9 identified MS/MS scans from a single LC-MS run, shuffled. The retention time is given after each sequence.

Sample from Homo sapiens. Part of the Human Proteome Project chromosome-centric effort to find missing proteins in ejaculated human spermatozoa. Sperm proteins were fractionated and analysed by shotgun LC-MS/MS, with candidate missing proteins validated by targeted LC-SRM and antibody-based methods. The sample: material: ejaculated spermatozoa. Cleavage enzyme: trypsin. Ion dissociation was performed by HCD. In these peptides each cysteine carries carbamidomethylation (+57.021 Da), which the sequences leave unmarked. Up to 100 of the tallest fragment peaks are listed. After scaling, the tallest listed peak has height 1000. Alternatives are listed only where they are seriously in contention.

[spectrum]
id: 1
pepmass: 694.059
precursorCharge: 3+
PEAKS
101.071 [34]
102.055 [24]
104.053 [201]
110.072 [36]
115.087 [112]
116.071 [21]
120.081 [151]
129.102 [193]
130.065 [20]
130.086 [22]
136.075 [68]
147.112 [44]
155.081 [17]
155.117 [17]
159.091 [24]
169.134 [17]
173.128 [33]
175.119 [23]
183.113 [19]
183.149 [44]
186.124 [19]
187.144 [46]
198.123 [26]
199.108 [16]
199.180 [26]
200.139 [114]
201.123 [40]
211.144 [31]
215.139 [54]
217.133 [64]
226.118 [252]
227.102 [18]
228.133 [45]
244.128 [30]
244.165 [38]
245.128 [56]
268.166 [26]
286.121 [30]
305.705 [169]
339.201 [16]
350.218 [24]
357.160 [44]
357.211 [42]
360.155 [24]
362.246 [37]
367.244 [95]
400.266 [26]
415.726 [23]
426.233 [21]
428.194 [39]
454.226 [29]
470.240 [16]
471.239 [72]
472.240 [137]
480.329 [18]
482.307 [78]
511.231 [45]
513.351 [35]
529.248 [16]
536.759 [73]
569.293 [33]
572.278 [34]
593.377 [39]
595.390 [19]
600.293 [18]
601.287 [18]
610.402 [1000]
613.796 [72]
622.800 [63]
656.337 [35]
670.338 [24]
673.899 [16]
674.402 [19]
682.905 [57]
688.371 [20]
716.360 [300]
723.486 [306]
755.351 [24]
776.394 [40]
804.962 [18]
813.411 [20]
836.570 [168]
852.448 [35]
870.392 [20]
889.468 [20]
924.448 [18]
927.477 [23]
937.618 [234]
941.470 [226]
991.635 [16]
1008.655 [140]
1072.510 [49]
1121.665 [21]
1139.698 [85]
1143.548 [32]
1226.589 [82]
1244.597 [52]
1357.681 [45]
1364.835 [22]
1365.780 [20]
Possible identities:
* KDIDPFPQMATLLPLRPK - 0.99
Fragment matches: 101.071 imm Q | 104.053 imm M | 120.081 imm F | 129.102 y(1)-H2O | 130.086 y(1)-NH3 | 147.112 y(1) | 183.149 internal LP-CO | 187.144 internal TL-CO | 211.144 internal LP | 215.139 internal TL | 217.133 internal PF-CO | 226.118 b(2)-H2O | 227.102 b(2)-NH3 | 244.128 b(2) | 244.165 y(2) | 245.128 internal PF | 305.705 y(5)^2+ | 339.201 b(3)-H2O | 357.160 internal PQM | 357.211 b(3) | 360.155 internal DPF | 362.246 y(6)^2+ | 367.244 internal PLR | 400.266 y(3) | 428.194 internal PQMA | 454.226 b(4)-H2O | 470.240 internal PFPQ | 471.239 b(8)^2+ | 472.240 b(4) | 480.329 internal LPLR | 513.351 y(4) | 536.759 b(9)^2+ | 569.293 b(5) | 572.278 b(10)^2+ | 593.377 y(5)-NH3 | 610.402 y(5) | 613.796 b(11)-H2O^2+ | 622.800 b(11)^2+ | 670.338 b(12)-H2O^2+ | 673.899 y(12)-H2O^2+ | 674.402 y(12)-H2O^2+ M+1 | 682.905 y(12)^2+ | 716.360 b(6) | 723.486 y(6) | 804.962 y(14)^2+ | 813.411 b(7) | 836.570 y(7) | 924.448 b(8)-NH3 | 937.618 y(8) | 941.470 b(8) | 991.635 y(9)-NH3 | 1008.655 y(9) | 1072.510 b(9) | 1139.698 y(10) | 1143.548 b(10) | 1226.589 b(11)-H2O | 1244.597 b(11) | 1357.681 b(12)
Elution time: 69.3 minutes

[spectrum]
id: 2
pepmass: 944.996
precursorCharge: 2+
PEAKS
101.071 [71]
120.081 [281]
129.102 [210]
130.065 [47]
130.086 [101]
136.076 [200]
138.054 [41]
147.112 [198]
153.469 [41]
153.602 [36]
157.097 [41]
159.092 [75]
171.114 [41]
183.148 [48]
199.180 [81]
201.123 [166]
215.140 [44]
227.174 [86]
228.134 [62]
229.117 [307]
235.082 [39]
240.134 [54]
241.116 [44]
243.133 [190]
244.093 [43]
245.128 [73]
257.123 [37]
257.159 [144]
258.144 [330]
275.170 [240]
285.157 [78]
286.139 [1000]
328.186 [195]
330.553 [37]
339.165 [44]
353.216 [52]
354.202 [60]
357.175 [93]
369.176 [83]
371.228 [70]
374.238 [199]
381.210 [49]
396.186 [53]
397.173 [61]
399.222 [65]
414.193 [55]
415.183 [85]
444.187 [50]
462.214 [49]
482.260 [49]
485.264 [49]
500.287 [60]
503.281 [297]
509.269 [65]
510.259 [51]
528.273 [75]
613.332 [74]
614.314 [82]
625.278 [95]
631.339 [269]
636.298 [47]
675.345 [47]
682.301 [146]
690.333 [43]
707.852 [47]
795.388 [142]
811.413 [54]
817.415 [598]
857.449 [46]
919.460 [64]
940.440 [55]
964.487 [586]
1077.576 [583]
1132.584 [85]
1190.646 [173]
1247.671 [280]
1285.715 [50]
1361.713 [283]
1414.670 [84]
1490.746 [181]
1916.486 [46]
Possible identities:
* GDLLENGLLFWQEVQK - 0.99
Fragment matches: 101.071 imm Q | 120.081 imm F | 129.102 y(1)-H2O | 130.086 y(1)-NH3 | 147.112 y(1) | 159.092 imm W | 171.114 internal GL | 199.180 internal LL-CO | 201.123 internal DL-CO | 215.140 internal LE-CO | 227.174 internal LL | 228.134 internal VQ | 229.117 internal DL | 243.133 internal LE | 244.093 internal EN | 257.159 y(2)-H2O | 258.144 a(3) | 275.170 y(2) | 285.157 internal NGL | 286.139 b(3) | 339.165 internal LEN-H2O | 357.175 internal LEN | 371.228 a(4) | 374.238 y(3) | 381.210 b(4)-H2O | 399.222 b(4) | 414.193 internal LENG | 444.187 internal WQE | 462.214 internal FWQ | 485.264 y(4)-H2O | 503.281 y(4) | 510.259 b(5)-H2O | 613.332 y(5)-H2O | 614.314 y(5)-NH3 | 625.278 b(6)-NH3 | 631.339 y(5) | 682.301 b(7)-NH3 | 795.388 b(8)-NH3 | 817.415 y(6) | 964.487 y(7) | 1077.576 y(8) | 1190.646 y(9) | 1247.671 y(10) | 1361.713 y(11) | 1490.746 y(12)
Elution time: 78.5 minutes

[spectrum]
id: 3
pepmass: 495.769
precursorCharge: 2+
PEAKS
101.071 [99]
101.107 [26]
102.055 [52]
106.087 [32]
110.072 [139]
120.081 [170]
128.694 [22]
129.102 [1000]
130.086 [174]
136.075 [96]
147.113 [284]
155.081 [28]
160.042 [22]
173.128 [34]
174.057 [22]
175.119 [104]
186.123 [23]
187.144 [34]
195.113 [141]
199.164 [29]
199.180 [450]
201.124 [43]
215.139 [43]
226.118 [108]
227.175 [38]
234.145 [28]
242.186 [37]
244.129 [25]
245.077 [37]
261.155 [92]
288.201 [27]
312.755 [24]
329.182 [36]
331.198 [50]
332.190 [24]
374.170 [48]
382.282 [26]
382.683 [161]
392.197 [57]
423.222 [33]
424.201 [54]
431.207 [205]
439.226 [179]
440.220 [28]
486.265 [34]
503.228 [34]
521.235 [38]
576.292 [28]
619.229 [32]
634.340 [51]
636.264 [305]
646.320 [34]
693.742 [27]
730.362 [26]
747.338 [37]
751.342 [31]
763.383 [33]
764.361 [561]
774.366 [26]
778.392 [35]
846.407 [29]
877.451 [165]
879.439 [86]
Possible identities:
* ILKDEMNK - 0.99
Fragment matches: 101.107 imm K | 102.055 imm E | 129.102 y(1)-H2O | 130.086 y(1)-NH3 | 147.113 y(1) | 199.180 a(2) | 227.175 b(2) | 242.186 internal LK | 244.129 y(2)-NH3 | 245.077 internal DE | 261.155 y(2) | 374.170 y(6)-NH3^2+ | 382.683 y(6)^2+ | 392.197 y(3) | 439.226 y(7)^2+ | 503.228 y(4)-H2O | 521.235 y(4) | 636.264 y(5) | 747.338 y(6)-NH3 | 764.361 y(6) | 877.451 y(7)
Elution time: 9.8 minutes

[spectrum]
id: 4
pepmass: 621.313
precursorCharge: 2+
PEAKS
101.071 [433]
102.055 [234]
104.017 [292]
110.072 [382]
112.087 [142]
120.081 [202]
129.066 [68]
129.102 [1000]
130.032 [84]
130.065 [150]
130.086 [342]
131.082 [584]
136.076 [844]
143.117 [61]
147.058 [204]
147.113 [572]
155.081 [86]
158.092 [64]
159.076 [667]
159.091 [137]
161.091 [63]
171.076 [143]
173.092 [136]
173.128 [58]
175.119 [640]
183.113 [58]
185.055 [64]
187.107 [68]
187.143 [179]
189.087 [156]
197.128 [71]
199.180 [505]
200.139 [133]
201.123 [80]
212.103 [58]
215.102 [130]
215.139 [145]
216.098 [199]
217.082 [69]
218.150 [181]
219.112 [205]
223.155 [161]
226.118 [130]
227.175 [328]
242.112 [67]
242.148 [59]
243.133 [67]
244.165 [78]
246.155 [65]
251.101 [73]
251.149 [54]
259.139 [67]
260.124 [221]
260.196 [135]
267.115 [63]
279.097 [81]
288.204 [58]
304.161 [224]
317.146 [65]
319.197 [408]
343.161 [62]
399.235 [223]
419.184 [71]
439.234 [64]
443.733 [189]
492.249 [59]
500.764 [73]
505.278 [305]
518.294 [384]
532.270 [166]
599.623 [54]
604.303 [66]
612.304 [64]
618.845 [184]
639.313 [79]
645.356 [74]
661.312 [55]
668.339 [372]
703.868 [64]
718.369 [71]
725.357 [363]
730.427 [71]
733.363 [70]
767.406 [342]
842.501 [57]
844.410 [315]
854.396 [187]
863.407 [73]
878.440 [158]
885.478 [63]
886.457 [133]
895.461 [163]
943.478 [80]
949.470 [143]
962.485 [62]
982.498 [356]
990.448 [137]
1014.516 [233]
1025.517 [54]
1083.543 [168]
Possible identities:
* SATSQVYWTAK - 0.99
Fragment matches: 101.071 imm Q | 129.102 y(1)-H2O | 130.086 y(1)-NH3 | 131.082 a(2) | 136.076 imm Y | 147.113 y(1) | 159.076 b(2) | 159.091 imm W | 200.139 y(2)-H2O | 201.123 y(2)-NH3 | 218.150 y(2) | 242.112 b(3)-H2O | 260.124 b(3) | 317.146 internal TSQ | 319.197 y(3) | 439.234 y(7)-H2O^2+ | 505.278 y(4) | 612.304 parent-H2O^2+ | 668.339 y(5) | 767.406 y(6) | 878.440 y(7)-NH3 | 895.461 y(7) | 982.498 y(8) | 1083.543 y(9)
Elution time: 33.9 minutes

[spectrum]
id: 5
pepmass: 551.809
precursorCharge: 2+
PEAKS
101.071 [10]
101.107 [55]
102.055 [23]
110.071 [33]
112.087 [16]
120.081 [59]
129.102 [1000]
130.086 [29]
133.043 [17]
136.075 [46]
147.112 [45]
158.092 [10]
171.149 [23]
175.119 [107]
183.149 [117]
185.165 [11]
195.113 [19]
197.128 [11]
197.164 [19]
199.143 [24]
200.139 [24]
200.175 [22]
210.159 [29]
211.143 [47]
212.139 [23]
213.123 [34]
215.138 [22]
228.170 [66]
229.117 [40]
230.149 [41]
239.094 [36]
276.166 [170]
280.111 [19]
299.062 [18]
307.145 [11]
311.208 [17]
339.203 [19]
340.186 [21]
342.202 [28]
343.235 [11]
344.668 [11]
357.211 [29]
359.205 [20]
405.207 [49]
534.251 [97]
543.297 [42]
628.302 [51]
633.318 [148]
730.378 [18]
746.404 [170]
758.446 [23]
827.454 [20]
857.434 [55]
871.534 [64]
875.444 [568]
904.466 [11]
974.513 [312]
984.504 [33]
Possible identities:
* KVELVEETR - 0.99
Fragment matches: 101.107 a(1) | 102.055 imm E | 112.087 imm R-NH3 | 158.092 y(1)-NH3 | 175.119 y(1) | 200.175 a(2) | 210.159 b(2)-H2O | 211.143 b(2)-NH3 | 228.170 b(2) | 229.117 internal VE | 276.166 y(2) | 339.203 b(3)-H2O | 340.186 b(3)-NH3 | 342.202 internal VEL | 357.211 b(3) | 405.207 y(3) | 534.251 y(4) | 543.297 parent-NH3^2+ | 633.318 y(5) | 746.404 y(6) | 827.454 b(7) | 857.434 y(7)-H2O | 875.444 y(7) | 974.513 y(8)
Elution time: 18.1 minutes

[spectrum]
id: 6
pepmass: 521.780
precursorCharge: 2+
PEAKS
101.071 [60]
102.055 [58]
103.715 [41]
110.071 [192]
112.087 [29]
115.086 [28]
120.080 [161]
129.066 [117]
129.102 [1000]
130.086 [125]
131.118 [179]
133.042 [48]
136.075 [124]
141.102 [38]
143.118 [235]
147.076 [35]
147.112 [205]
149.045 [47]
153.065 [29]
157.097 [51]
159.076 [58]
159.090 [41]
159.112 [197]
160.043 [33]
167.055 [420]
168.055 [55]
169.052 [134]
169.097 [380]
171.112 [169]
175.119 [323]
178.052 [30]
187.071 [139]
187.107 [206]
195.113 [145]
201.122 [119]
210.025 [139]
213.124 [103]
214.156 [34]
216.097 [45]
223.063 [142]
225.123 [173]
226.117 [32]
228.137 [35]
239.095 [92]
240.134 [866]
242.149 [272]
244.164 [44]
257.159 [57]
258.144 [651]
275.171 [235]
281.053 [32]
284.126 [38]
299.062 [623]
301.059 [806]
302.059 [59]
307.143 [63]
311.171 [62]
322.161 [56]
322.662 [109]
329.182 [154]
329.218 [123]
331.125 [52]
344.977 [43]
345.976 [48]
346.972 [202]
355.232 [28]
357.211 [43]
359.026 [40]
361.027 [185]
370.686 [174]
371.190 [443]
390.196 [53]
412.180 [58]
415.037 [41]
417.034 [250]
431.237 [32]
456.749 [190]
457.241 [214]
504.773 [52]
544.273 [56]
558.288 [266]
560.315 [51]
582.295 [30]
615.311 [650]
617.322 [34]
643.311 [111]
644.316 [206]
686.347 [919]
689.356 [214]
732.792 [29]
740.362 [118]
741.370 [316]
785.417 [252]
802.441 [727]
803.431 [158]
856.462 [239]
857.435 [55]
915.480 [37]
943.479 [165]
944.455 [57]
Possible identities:
* VSAVAGPADQK - 0.99
Fragment matches: 101.071 imm Q | 129.102 y(1)-H2O | 130.086 y(1)-NH3 | 147.112 y(1) | 159.112 a(2) | 169.097 b(2)-H2O | 187.107 b(2) | 226.117 internal AGP | 240.134 b(3)-H2O | 242.149 internal AVA | 257.159 y(2)-H2O | 258.144 b(3) | 275.171 y(2) | 284.126 internal PAD | 329.182 internal SAVA | 329.218 a(4) | 357.211 b(4) | 390.196 y(3) | 412.180 internal PADQ | 558.288 y(5) | 615.311 y(6) | 686.347 y(7) | 785.417 y(8) | 856.462 y(9) | 943.479 y(10)
Elution time: 11.3 minutes

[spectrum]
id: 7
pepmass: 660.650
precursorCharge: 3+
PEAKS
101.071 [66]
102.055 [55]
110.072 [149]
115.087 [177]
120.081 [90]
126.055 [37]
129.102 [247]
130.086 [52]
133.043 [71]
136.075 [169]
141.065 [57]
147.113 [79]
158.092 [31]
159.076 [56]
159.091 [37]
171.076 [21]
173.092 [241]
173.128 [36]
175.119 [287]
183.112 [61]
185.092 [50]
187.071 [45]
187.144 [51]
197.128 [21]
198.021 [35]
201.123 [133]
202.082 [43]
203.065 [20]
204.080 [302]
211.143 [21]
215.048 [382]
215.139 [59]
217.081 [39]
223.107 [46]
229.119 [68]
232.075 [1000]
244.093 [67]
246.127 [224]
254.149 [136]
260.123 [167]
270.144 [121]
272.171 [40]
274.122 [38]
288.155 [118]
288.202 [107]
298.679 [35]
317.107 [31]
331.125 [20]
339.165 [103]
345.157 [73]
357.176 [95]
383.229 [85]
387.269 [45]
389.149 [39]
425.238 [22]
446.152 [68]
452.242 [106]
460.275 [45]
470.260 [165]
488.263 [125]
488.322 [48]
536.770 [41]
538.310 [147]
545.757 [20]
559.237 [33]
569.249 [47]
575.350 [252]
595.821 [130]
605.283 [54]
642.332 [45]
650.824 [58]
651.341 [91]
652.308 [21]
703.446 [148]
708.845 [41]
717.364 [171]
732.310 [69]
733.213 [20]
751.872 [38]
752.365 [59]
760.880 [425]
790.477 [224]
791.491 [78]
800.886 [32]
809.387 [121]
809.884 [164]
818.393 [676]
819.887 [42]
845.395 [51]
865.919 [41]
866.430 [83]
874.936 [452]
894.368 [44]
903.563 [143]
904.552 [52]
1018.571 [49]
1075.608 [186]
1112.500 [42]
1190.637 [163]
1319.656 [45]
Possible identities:
* ACIDSNEDGDLSKSTVLR - 0.99
Fragment matches: 102.055 imm E | 133.043 imm C(cam) | 158.092 y(1)-NH3 | 173.128 internal LS-CO | 175.119 y(1) | 183.112 internal LS-H2O | 201.123 internal LS | 202.082 internal SN | 203.065 internal DS | 204.080 a(2) | 229.119 internal ID | 232.075 b(2) | 244.093 internal NE | 246.127 internal CI-CO | 270.144 internal STV-H2O | 274.122 internal CI | 288.155 internal STV | 288.202 y(2) | 317.107 internal DSN | 331.125 internal SNE | 345.157 b(3) | 387.269 y(3) | 389.149 internal CID | 446.152 internal DSNE | 488.322 y(4) | 538.310 y(10)^2+ | 575.350 y(5) | 595.821 y(11)^2+ | 651.341 y(12)-H2O^2+ | 703.446 y(6) | 708.845 y(13)-NH3^2+ | 717.364 y(13)^2+ | 751.872 y(14)-H2O^2+ | 752.365 y(14)-NH3^2+ | 760.880 y(14)^2+ | 790.477 y(7) | 809.387 y(15)-H2O^2+ | 809.884 y(15)-NH3^2+ | 818.393 y(15)^2+ | 866.430 y(16)-NH3^2+ | 874.936 y(16)^2+ | 903.563 y(8) | 1075.608 y(10) | 1190.637 y(11)
Elution time: 39.2 minutes

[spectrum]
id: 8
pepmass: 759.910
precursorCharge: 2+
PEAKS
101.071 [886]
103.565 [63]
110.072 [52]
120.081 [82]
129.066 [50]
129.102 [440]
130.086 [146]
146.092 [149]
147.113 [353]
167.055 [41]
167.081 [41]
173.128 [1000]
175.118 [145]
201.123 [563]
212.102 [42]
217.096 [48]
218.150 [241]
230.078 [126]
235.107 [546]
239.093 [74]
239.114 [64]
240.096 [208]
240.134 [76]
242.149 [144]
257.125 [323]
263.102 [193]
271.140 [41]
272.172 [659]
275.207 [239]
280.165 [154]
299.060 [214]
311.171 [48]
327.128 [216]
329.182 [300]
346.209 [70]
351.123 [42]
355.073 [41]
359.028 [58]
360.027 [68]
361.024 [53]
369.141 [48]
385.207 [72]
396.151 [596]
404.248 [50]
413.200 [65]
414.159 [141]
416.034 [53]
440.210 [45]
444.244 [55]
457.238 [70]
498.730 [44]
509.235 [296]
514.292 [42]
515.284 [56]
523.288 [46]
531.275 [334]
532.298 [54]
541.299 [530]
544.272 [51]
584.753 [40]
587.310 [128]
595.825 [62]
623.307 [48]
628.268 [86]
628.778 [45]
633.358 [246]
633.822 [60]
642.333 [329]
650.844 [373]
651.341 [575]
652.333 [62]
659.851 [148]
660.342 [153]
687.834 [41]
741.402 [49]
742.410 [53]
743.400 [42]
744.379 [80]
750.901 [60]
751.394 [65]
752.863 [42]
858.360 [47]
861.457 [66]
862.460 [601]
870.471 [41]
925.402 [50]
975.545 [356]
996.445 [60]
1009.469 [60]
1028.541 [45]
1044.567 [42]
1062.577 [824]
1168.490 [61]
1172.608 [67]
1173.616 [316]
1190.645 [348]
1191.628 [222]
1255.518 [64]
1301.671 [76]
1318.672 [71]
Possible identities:
* SLQQSLTQTQEKK - 0.99
Fragment matches: 101.071 imm Q | 129.102 y(1)-H2O | 130.086 y(1)-NH3 | 147.113 y(1) | 173.128 a(2) | 201.123 b(2) | 242.149 internal LQ | 257.125 internal QQ | 275.207 y(2) | 311.171 b(3)-H2O | 329.182 b(3) | 404.248 y(3) | 440.210 b(4)-NH3 | 444.244 internal LTQT | 457.238 b(4) | 514.292 y(4)-H2O | 515.284 y(4)-NH3 | 544.272 b(5) | 587.310 y(10)-NH3^2+ | 595.825 y(10)^2+ | 633.358 y(5) | 650.844 y(11)-H2O^2+ | 651.341 y(11)-NH3^2+ | 659.851 y(11)^2+ | 743.400 y(6)-H2O | 744.379 y(6)-NH3 | 750.901 parent-H2O^2+ | 751.394 parent-NH3^2+ | 862.460 y(7) | 975.545 y(8) | 1044.567 y(9)-H2O | 1062.577 y(9) | 1173.616 y(10)-NH3 | 1190.645 y(10) | 1301.671 y(11)-NH3
Elution time: 18.9 minutes

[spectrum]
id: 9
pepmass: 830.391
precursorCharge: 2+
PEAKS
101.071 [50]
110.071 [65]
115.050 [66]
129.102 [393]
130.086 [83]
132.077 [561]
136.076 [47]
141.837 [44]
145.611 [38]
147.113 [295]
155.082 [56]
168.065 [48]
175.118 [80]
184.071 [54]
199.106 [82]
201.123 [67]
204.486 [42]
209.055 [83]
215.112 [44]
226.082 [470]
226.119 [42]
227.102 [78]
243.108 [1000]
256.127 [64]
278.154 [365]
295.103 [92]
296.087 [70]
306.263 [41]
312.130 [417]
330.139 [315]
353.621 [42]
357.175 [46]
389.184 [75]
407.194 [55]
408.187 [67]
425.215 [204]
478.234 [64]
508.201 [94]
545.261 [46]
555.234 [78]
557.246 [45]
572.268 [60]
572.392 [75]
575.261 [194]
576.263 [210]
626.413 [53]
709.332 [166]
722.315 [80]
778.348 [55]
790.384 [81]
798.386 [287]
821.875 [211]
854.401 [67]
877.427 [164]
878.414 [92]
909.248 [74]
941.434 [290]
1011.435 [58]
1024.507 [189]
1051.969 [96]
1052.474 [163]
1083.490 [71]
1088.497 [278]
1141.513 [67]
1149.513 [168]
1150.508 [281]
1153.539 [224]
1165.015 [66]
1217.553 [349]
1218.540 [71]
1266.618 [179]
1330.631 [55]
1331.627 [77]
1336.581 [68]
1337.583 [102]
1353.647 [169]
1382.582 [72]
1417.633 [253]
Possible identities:
* NQSLEFSTM(+15.99)KAEMK - 0.99
Fragment matches: 101.071 imm Q | 129.102 y(1)-H2O | 130.086 y(1)-NH3 | 147.113 y(1) | 201.123 internal SL | 215.112 a(2) | 226.082 b(2)-NH3 | 243.108 b(2) | 278.154 y(2) | 312.130 b(3)-H2O | 330.139 b(3) | 389.184 y(3)-H2O | 407.194 y(3) | 425.215 b(4)-H2O | 478.234 y(4) | 555.234 b(5)-NH3 | 572.268 b(5) | 709.332 y(12)^2+ | 798.386 parent-CH4SO^2+ | 821.875 parent-NH3^2+ | 854.401 y(7) | 941.434 y(8) | 1024.507 y(9)-CH4SO | 1088.497 y(9) | 1217.553 y(10) | 1330.631 y(11) | 1331.627 y(11) M+1
Elution time: 32.5 minutes